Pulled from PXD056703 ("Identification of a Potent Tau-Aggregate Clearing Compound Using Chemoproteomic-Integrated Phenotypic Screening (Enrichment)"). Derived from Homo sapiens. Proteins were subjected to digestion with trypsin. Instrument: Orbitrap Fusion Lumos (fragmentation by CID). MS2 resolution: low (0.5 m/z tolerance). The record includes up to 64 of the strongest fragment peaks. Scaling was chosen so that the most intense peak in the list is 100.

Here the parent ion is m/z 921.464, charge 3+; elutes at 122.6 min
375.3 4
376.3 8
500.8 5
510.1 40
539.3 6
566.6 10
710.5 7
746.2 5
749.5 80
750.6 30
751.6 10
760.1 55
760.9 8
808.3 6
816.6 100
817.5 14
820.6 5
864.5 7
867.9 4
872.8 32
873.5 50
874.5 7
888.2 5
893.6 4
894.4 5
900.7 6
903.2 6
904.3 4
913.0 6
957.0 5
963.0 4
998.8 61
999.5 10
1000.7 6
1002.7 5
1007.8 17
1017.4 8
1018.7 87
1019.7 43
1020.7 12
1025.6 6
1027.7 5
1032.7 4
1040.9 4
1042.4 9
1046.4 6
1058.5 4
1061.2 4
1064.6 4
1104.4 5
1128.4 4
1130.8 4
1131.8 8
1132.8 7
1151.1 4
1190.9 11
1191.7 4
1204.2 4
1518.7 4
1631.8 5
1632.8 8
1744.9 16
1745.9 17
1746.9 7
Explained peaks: [(376.3, "y1"), (539.3, "y2"), (749.5, "y4"), (820.6, "y5"), (1018.7, "y7"), (510.1, "y7^2"), (1131.8, "y8"), (566.6, "y8^2"), (1130.8, "y18^2"), (710.5, "b12^2"), (1518.7, "b13"), (760.1, "b13^2"), (1631.8, "b14"), (816.6, "b14^2"), (1744.9, "b15"), (872.8, "b15^2"), (1007.8, "b18^2"), (963.0, "b17-H2O^2"), (998.8, "b18-H2O^2"), (750.6, "y4 iso1"), (1019.7, "y7 iso1"), (1132.8, "y8 iso1"), (1745.9, "b15 iso1")]
Peptide: MENQSENNDIDEVIIPTAPLYK[TMT6plex]
Assignment confidence: 90%
Mods: a TMT 6/10/11-plex tag on K22
Theoretical neutral mass: 2761.3683 Da
Matched intensity: 69%
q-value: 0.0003
From protein: Tumor susceptibility gene 101 protein (TSG101, Q99816)
Neutral mass: 2761.370 Da
Order not shown by the fragments: M1-Q4, S5-E12, P16-T17, P19-L20